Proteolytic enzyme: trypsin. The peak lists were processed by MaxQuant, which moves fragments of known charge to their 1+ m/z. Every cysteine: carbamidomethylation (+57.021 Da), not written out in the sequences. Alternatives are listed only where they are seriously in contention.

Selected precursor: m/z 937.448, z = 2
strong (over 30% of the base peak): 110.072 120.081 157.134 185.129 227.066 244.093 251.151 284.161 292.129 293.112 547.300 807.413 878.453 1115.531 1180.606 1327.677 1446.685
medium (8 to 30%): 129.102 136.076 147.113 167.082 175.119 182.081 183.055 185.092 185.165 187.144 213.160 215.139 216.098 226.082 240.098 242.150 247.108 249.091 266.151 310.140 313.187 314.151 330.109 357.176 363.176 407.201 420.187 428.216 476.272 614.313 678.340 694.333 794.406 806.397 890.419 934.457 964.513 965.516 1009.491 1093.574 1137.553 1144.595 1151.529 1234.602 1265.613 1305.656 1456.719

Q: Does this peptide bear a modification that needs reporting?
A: None to report.

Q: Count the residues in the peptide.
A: Number of residues: 16.

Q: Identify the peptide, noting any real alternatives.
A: ALQDPSFPQHLAMQQY
Certainty: 0.99
Other contenders: none close

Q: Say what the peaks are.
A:
immonium H: 110.072
immonium F: 120.081
immonium Y: 136.076
a2: 157.134
y1: 182.081
b2: 185.129
y2-H2O: 292.129
y2-NH3: 293.112
y2: 310.140
b3: 313.187
internal-LQD: 357.176
internal-PQH: 363.176
y3-H2O: 420.187
b4: 428.216
internal-PQHLA: 547.300
internal-PQHLAM: 678.340
internal-PSFPQH: 694.333
y7: 890.419
y9: 1115.531
b12: 1305.656
y12: 1446.685

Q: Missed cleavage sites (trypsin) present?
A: None present.

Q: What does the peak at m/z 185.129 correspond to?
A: m/z 185.129 is labelled b2, which refers to the first 2 residues (AL), charge 1+.

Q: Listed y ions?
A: y1, y2, y7, y9 and y12.